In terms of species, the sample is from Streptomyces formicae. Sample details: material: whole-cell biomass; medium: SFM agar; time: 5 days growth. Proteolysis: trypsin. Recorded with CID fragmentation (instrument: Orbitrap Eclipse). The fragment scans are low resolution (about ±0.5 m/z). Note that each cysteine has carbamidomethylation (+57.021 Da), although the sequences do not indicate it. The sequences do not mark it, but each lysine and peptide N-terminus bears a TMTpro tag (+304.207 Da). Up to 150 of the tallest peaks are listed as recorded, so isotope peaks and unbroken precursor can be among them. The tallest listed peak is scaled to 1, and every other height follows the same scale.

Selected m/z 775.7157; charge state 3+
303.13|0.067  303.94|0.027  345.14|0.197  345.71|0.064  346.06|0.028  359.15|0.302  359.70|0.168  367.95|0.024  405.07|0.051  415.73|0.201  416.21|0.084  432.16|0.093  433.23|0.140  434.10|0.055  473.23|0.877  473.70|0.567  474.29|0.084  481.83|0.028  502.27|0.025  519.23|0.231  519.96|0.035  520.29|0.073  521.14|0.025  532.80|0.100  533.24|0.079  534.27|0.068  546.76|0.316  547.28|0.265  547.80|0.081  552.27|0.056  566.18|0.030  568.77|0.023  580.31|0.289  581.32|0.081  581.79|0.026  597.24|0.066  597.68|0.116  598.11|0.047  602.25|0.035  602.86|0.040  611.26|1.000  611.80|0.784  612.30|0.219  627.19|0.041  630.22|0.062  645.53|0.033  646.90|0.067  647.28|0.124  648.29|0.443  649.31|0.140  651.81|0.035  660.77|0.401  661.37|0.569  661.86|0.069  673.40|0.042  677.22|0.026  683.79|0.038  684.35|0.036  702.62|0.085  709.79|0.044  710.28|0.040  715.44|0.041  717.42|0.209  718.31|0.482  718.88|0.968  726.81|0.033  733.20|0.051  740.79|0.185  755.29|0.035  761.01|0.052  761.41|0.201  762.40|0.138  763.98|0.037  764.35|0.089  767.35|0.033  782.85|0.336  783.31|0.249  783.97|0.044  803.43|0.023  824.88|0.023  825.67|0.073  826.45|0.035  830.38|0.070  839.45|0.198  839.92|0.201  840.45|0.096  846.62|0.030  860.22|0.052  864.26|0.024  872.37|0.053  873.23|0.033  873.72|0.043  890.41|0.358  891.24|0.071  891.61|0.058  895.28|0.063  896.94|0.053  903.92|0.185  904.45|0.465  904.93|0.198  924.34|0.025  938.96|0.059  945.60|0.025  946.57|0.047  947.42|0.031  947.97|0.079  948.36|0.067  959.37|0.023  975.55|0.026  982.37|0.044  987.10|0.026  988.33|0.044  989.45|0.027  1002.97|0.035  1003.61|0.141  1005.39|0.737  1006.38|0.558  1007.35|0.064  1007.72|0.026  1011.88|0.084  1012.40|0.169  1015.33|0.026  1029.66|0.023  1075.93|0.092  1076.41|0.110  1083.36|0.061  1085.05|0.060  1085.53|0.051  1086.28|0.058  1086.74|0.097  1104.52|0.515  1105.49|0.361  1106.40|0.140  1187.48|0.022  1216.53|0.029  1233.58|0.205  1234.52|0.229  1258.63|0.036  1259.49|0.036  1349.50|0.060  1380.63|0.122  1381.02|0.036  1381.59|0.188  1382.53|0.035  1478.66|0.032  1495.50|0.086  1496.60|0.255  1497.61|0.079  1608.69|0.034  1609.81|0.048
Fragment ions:
303.13 y2
432.16 y3
519.23 y4
648.29 y5
761.41 y6
890.41 y7
1005.39 y8
1104.52 y9
1233.58 y10
1380.63 y11
1495.50 y12
1608.69 y13
433.23 b1
580.31 b2
717.42 b3
359.15 b3++
415.73 b4++
945.60 b5
473.23 b5++
546.76 b6++
611.26 b7++
660.77 b8++
718.31 b9++
782.85 b10++
839.92 b11++
903.92 b12++
1012.40 b14++
1076.41 b15++
872.37 y7-H2O
434.10 b1 isotope
581.32 b2 isotope
649.31 y5 isotope
873.23 y7-H2O isotope
891.24 y7 isotope
1006.38 y8 isotope
1105.49 y9 isotope
Assignment: QFHLDFEVDEIESEQR
Match probability: 99%
Competing matches: none
Mods: only the fixed ones | Matched intensity: 47% | Backbone bonds with an ion: 15 of 15 | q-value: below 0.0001 | Stretches of unproven order: none